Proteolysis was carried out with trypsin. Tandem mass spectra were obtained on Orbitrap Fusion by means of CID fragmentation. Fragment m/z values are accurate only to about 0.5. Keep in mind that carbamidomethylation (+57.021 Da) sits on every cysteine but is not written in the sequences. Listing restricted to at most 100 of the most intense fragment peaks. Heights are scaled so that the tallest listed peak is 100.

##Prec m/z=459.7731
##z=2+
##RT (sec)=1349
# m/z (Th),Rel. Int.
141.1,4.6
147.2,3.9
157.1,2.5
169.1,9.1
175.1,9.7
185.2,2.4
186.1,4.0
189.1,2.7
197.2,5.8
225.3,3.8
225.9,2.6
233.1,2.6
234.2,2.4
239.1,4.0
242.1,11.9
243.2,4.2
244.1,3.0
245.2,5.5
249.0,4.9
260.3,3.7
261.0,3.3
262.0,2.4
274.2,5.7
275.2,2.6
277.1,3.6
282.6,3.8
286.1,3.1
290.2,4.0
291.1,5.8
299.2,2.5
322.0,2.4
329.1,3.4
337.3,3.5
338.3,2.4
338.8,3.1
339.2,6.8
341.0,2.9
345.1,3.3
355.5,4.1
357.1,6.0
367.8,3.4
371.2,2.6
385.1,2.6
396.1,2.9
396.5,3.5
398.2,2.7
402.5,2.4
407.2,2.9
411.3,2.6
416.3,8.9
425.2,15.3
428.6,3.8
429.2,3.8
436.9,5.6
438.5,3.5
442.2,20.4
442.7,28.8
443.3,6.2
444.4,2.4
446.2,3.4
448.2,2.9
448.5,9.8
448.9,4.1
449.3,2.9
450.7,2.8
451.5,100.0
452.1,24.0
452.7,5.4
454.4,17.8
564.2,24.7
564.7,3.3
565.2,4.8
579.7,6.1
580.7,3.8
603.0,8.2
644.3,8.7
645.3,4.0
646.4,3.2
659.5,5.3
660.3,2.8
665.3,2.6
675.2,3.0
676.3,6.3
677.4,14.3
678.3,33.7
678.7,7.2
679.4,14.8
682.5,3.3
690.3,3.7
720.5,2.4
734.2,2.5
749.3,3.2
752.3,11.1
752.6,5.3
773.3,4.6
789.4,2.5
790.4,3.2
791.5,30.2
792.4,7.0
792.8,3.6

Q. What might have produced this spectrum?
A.
1. KLILCSGK (95%)

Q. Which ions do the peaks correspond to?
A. 147.2 y1, 291.1 y3, 564.2 y5, 677.4 y6, 790.4 y7, 242.1 b2, 337.3 b3-H2O

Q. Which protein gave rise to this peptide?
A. 2-oxoglutarate dehydrogenase, mitochondrial (AB1Y20_005154, A0AB34J521), residues 1000 to 1007.

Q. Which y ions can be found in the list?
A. y1, y3, y5, y6 and y7.

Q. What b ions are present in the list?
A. b2.

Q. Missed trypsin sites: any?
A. 1 missed: after K1.